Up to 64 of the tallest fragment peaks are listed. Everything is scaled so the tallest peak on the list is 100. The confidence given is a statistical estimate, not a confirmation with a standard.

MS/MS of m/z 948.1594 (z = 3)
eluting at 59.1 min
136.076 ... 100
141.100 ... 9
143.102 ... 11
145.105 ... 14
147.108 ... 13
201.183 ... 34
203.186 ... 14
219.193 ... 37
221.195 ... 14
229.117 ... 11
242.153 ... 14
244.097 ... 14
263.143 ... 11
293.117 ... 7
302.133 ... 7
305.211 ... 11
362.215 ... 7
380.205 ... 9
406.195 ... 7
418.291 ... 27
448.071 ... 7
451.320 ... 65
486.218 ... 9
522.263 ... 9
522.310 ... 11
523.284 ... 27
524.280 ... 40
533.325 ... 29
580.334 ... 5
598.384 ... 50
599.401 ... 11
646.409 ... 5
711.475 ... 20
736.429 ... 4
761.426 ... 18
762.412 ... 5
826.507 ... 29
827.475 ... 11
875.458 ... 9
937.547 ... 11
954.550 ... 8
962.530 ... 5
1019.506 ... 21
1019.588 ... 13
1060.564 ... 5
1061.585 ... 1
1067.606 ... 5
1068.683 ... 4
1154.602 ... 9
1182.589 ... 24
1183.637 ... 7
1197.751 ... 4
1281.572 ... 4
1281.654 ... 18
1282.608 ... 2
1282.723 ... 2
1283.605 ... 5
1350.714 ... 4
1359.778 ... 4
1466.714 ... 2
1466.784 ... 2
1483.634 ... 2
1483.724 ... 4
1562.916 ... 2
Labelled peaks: y1 +K[iTRAQ8plex] = 451.320; y2 +F = 598.384; y3 +L = 711.475; y4 +D = 826.507; y5 +Q = 954.550; b1 +[iTRAQ8plex]-I = 418.291; b2 +D = 533.325; b3 +I = 646.409; b4 +D = 761.426; b8 = 1182.589; b9 +V = 1281.654; b11 +SD = 1483.724; y5-NH3 = 937.547; b11-NH3 = 1466.714; a8 = 1154.602; int. DI = 229.117; int. VSD = 302.133; int. YEL = 406.195; int. ELQD = 486.218; immonium Y = 136.076; cleaved tag = 305.211
Best hit: [iTRAQ8plex]-IDIDNSGYVSDYELQDLFK[iTRAQ8plex]
Est. probability: 99%
Elemental formula: C114[13C]14H196N28[15N]2O42 | Error: +1.1 ppm | Share of listed intensity explained: 51% | Bond coverage: 12 of 18 | Protein: Plastin-1 (PLS1, Q14651) | Residues: 23-41 | Protein's organism: Homo sapiens | Residues whose order the peaks leave open: N5-Y8, S10-D11, Y12-L14

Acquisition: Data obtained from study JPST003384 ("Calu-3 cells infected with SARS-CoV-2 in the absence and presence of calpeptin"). The sample under study is from Homo sapiens. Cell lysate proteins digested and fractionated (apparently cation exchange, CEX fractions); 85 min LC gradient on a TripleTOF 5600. Recorded for this sample: strain: Calu-3; material: cells. Protein cleavage by trypsin. Instrument used: TripleTOF 5600.